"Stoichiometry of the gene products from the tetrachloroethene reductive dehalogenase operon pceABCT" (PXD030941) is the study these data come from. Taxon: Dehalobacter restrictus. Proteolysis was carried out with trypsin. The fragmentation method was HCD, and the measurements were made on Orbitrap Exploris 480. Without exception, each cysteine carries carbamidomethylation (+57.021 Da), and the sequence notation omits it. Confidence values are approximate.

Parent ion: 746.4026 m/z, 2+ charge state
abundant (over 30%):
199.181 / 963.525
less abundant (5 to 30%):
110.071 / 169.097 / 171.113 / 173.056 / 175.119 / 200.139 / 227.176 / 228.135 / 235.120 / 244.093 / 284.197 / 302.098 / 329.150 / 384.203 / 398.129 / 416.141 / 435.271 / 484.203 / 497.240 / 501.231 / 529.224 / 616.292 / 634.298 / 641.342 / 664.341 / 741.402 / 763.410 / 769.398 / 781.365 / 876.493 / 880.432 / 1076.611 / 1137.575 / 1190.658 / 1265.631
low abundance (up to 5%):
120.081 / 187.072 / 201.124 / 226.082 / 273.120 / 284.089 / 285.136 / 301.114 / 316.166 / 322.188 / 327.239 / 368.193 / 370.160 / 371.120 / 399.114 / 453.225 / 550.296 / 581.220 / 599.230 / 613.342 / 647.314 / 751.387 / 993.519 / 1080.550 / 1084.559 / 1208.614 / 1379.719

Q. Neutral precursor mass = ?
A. Subtract 1.00728 from the m/z and multiply the result by 2: 1490.791 Da.

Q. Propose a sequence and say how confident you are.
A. ILGAGSIVFHPAFY
How sure: firm

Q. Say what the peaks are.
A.
m/z 329.150: y2
m/z 497.240: y4
m/z 634.298: y5
m/z 781.365: y6
m/z 880.432: y7
m/z 993.519: y8
m/z 1080.550: y9
m/z 1137.575: y10
m/z 1208.614: y11
m/z 1265.631: y12
m/z 227.176: b2
m/z 284.197: b3
m/z 199.181: a2
m/z 273.120: int(GAGS)
m/z 316.166: int(PAF)
m/z 384.203: int(VFH)
m/z 453.225: int(FHPA)
m/z 110.071: H immonium
m/z 120.081: F immonium